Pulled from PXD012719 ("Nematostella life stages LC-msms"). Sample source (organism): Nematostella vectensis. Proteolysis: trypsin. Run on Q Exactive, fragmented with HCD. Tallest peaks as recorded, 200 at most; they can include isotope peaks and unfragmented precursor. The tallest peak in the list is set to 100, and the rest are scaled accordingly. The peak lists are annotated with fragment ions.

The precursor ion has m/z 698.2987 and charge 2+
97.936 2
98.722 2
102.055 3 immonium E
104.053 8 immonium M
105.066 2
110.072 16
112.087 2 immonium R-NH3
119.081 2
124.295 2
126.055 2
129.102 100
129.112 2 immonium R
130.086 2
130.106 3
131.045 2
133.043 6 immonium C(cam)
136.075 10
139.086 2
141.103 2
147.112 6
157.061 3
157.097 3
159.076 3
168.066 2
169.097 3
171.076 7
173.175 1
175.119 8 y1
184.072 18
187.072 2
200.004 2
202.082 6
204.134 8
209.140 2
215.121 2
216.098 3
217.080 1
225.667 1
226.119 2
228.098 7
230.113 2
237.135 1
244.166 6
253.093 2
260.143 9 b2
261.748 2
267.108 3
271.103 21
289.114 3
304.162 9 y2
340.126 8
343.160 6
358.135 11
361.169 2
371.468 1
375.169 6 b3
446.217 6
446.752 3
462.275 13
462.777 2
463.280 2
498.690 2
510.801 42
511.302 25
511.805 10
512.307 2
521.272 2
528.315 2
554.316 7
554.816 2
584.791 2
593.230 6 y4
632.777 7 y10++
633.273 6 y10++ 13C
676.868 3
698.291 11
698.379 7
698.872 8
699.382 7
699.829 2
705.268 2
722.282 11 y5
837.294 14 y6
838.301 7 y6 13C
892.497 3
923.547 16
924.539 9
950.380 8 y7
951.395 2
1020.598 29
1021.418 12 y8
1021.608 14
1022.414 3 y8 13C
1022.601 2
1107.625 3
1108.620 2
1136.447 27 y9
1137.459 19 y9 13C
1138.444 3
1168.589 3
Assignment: MKDALDEC(cam)EER
ID confidence: firm
Modified residues: carbamidomethylation on C8 | Theoretical neutral mass: 1394.5806 Da | Share of listed intensity explained: 24% | Bonds covered: 9 of 10 | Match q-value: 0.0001 | Source protein: Phytanoyl-CoA dioxygenase (NEMVEDRAFT_v1g238707, A7RJA0) | Location: 82-92 | Species: Nematostella vectensis | Residues whose order the peaks leave open: C8-E9